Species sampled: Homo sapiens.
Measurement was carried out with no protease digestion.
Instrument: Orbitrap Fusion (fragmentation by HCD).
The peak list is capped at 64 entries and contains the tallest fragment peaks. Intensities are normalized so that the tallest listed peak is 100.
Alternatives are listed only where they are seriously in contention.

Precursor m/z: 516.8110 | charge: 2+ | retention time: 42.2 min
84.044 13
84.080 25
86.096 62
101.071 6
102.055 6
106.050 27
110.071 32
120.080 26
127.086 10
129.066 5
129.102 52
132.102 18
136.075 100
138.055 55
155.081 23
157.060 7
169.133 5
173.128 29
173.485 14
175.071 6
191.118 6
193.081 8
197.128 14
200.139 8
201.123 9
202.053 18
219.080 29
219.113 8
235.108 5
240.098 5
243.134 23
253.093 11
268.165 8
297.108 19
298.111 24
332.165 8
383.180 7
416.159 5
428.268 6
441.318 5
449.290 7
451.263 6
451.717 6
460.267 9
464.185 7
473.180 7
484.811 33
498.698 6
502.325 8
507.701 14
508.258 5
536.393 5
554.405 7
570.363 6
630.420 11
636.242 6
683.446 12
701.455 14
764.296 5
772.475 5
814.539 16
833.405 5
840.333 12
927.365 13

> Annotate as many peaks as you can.
imm E-H2O = 84.044, imm K-NH3 = 84.080, imm L/I = 86.096, imm E = 102.055, y1 = 132.102, b2-CH4SO = 155.081, b2 = 219.080, y2-H2O = 243.134, b3-CH4SO = 268.165, b3 = 332.165, internal-LAKK = 441.318, b8^2 = 451.263, prec-CH4SO^2 = 484.811, y4 = 502.325, y5 = 630.420, y6-H2O = 683.446, y6 = 701.455, b7 = 772.475, y7 = 814.539

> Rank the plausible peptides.
1) AM[+15.9949]LAKKLEL	firm, 99%

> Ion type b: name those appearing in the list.
b2, b3, b7 and b8.

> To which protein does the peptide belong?
Ribonuclease 3 (DROSHA, Q9NRR4), residues 1010 to 1018.

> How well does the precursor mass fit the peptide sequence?
From the calculated m/z, 516.8097, an error of +2.5 ppm follows.